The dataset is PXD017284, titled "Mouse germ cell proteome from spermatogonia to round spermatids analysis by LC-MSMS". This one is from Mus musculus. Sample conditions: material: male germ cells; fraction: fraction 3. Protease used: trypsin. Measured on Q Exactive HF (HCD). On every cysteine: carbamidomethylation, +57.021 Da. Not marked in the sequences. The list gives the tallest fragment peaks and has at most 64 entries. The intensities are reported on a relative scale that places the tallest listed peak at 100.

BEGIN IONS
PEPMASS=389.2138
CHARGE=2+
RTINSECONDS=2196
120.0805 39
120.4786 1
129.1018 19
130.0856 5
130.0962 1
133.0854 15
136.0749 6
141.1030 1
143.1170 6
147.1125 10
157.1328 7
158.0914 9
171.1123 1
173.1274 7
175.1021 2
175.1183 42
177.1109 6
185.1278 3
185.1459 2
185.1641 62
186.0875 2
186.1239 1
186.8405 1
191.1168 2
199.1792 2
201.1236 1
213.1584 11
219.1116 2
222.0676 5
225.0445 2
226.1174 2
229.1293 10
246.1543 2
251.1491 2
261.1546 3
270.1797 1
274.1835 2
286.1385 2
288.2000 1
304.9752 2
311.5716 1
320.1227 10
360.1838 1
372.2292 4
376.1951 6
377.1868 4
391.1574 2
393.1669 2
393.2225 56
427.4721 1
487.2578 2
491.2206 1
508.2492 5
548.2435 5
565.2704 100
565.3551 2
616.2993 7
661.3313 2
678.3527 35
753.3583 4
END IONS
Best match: VLGDFAR (99%)
Explained intensity: 74%
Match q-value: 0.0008
From protein: ATP-dependent RNA helicase DDX51 (Ddx51, Q6P9R1)
Protein positions: 134-140
Species: Mus musculus
Order taken from the database: none
Explained peaks: 120.0805 imm. F; 143.1170 internal LG-CO; 158.0914 y1-NH3; 171.1123 internal LG; 175.1183 y1; 185.1641 a2; 191.1168 internal FA-CO; 213.1584 b2; 219.1116 internal FA; 229.1293 y2-NH3; 246.1543 y2; 270.1797 b3; 286.1385 internal LGD; 320.1227 internal GDF; 376.1951 y3-NH3; 391.1574 internal GDFA; 393.2225 y3; 491.2206 y4-NH3; 508.2492 y4; 548.2435 y5-NH3; 565.2704 y5; 661.3313 y6-NH3; 678.3527 y6